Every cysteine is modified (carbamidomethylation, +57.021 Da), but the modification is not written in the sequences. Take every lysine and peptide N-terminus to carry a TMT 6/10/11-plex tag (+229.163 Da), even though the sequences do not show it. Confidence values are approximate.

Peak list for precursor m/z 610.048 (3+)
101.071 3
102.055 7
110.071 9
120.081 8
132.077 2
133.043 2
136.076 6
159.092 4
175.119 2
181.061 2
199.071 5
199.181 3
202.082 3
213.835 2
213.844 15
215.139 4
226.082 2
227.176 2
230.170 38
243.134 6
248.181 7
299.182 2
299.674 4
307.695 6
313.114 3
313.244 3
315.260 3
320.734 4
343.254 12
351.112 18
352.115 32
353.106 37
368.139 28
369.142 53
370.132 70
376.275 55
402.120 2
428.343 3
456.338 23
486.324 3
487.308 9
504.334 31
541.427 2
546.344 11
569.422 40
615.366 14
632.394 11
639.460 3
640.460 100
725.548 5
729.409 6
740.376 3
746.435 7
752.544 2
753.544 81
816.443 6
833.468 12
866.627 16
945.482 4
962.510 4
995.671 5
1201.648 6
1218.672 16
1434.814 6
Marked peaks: 376.275 -> y1 +K, 504.334 -> y2 +Q, 632.394 -> y3 +Q, 746.435 -> y4 +N, 833.468 -> y5 +S, 962.510 -> y6 +E, 343.254 -> b1 +L, 456.338 -> b2 +L, 569.422 -> b3 +I, 640.460 -> b4 +A, 753.544 -> b5 +L, 866.627 -> b6 +L, 995.671 -> b7 +E, 486.324 -> y2-18, 487.308 -> y2-17, 615.366 -> y3-17, 729.409 -> y4-17, 816.443 -> y5-17, 945.482 -> y6-17, 315.260 -> a1, 428.343 -> a2, 541.427 -> a3, 725.548 -> a5, 199.181 -> int(LI-28), 202.082 -> int(SN), 215.139 -> int(LE-28), 227.176 -> int(LI), 243.134 -> int(LE), 101.071 -> imm(Q), 102.055 -> imm(E), 230.170 -> intact tag
What it could be:
1. LLIALLESNQQK, near certain, 99%
Modifications: only the fixed ones
Formula: C77[13C]8H148N18[15N]2O23
Calculated mass: 1827.1235 Da
Intensity explained: 58%
Species: Homo sapiens
Stretches of unproven order: none

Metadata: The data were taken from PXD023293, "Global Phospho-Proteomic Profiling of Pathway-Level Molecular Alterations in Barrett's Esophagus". Taxon: Homo sapiens. Conditions of this sample: material: esophageal biopsy; multiplexed: Barrett's esophagus, paired adjacent normal and non-Barrett's control biopsies. Protein cleavage by trypsin. The peptides were measured on Q Exactive HF-X. Fragments with a clear isotope pattern were recalculated as singly charged ions.